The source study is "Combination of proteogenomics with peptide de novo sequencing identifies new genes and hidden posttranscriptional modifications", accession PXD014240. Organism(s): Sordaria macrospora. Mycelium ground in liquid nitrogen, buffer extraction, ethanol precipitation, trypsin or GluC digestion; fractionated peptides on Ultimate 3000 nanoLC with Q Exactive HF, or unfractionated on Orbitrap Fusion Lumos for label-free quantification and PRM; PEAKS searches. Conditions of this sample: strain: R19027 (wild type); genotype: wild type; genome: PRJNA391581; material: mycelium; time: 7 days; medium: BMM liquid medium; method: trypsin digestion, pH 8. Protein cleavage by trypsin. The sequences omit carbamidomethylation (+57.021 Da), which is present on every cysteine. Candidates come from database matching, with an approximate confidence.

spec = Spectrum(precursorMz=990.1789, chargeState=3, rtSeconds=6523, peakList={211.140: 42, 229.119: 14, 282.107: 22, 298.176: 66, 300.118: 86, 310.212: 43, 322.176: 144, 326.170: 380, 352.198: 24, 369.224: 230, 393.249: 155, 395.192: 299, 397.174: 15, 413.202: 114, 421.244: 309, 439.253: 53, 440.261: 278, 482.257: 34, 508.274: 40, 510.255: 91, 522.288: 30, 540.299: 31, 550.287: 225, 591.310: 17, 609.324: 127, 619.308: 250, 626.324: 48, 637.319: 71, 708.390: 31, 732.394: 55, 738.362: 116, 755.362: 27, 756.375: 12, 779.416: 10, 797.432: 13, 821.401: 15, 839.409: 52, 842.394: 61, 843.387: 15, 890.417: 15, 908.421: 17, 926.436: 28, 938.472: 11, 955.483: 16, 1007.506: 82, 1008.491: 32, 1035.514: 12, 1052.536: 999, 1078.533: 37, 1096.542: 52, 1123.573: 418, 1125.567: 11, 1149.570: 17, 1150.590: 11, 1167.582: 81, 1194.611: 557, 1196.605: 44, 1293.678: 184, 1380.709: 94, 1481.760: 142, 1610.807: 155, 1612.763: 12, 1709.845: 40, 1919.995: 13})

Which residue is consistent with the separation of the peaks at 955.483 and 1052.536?
The distance between the peaks is 97.053, which fits the residue mass of proline (P), 97.053.

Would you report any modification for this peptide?
Yes, it is modified: cyclisation to pyroglutamate on the N-terminus.

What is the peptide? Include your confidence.
* (pyro)-QLPVESLPSDPIVETSVAAPISEADAPPR, 99%

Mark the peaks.
229.119 -> internal VE, 282.107 -> internal PSD-18, 298.176 -> internal SLP, 300.118 -> internal PSD, 310.212 -> internal LPV, 322.176 -> b3, 326.170 -> internal PVE, 352.198 -> y3-17, 369.224 -> y3, 393.249 -> a4, 397.174 -> internal PSDP, 413.202 -> internal PVES, 421.244 -> b4, 439.253 -> internal LPVE, 440.261 -> y4, 510.255 -> internal PSDPI, 522.288 -> a5, 540.299 -> internal PIVET, 550.287 -> b5, 609.324 -> a6, 619.308 -> b6-18, 626.324 -> y6, 637.319 -> b6, 732.394 -> b7-18, 755.362 -> y7, 842.394 -> y8, 955.483 -> y9, 1035.514 -> y10-17, 1052.536 -> y10, 1123.573 -> y11, 1194.611 -> y12, 1293.678 -> y13, 1380.709 -> y14, 1481.760 -> y15, 1610.807 -> y16, 1919.995 -> y19